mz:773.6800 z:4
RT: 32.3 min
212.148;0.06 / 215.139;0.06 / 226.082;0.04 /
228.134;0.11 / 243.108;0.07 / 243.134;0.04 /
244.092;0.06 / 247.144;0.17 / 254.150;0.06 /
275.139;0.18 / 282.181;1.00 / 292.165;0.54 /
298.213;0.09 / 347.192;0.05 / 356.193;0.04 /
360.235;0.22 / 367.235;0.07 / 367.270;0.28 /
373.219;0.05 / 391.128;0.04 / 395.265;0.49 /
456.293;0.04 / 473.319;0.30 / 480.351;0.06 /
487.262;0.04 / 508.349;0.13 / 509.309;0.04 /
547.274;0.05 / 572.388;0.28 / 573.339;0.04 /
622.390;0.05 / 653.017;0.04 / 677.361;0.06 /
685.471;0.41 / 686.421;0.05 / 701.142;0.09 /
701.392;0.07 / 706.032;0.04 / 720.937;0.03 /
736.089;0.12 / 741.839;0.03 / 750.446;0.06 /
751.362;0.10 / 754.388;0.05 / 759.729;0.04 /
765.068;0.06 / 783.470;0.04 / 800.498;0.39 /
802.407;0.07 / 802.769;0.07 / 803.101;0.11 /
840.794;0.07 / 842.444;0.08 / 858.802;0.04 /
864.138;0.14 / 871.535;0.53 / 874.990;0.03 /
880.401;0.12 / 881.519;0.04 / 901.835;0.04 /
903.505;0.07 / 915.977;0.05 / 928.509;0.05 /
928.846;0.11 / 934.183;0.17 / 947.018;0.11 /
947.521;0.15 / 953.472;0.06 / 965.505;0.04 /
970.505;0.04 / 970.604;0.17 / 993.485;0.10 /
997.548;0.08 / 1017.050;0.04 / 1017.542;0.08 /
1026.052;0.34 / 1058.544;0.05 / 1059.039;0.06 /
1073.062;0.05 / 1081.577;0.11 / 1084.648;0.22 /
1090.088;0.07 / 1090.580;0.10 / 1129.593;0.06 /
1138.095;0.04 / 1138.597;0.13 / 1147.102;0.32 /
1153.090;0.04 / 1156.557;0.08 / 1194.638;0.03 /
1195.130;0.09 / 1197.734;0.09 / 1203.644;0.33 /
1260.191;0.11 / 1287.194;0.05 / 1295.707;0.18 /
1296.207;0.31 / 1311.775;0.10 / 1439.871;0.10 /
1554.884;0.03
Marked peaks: y(3) (360.235) | y(4) (473.319) | y(5) (572.388) | y(6) (685.471) | y(7) (800.498) | y(8) (871.535) | y(9) (970.604) | y(10) (1084.648) | y(11) (1197.734) | y(12) (1311.775) | y(13) (1439.871) | y(14) (1554.884) | y(16)(2+) (874.990) | y(17)(2+) (903.505) | y(18)(2+) (947.018) | y(19)(2+) (997.548) | y(20)(2+) (1026.052) | y(21)(2+) (1090.088) | y(22)(2+) (1147.102) | y(22)(3+) (765.068) | y(23)(2+) (1203.644) | y(23)(3+) (802.769) | y(24)(2+) (1260.191) | y(25)(2+) (1295.707) | y(25)(3+) (864.138) | y(26)(3+) (901.835) | y(27)(3+) (934.183) | b(2) (292.165) | b(5) (573.339) | b(6) (686.421) | y(4)-17 (456.293) | y(7)-17 (783.470) | y(20)-18(2+) (1017.050) | y(20)-17(2+) (1017.542) | y(21)-17(2+) (1081.577) | y(22)-17(2+) (1138.597) | y(23)-18(2+) (1194.638) | y(25)-17(2+) (1287.194) | b(2)-17 (275.139) | b(22)-17(2+) (1138.095) | int(IN) (228.134) | int(NQ) (243.108) | int(PIA) (282.181) | int(IAI) (298.213) | int(INQ) (356.193) | int(PIAI) (395.265) | int(PIAII) (508.349) | int(PIAIIN) (622.390) | y(23)(3+) iso1 (803.101) | y(18)(2+) iso1 (947.521) | y(23)-18(2+) iso1 (1195.130) | y(25)(2+) iso1 (1296.207)
Candidate: YKPIAIINQGTSGGHDKNLNVADIVLGKR
Estimated confidence: 99%
Modifications: none | Molecular formula: C136H227N41O41 | Mass error: -0.9 ppm | Backbone bonds with an ion: 24 of 28
Likely also present: GEGM[Oxidation]YLEGFAEAEK [z=2] - b(3) (244.092) | y(3) (347.192) | b(4) (391.128) | y(5) (547.274) | y(7) (751.362) | y(8) (880.401) | y(9) (993.485) | y(10) (1156.557)

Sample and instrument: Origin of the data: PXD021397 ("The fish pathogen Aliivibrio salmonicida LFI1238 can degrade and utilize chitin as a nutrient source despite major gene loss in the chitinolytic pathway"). The sample under study is from Aliivibrio salmonicida LFI1238. Recorded for this sample: strain: LFI1238; medium: minimal medium with 1% beta-chitin as sole carbon source; time: mid-exponential phase. Digest: trypsin. For these measurements the instrument was Q Exactive and fragmentation was done by HCD.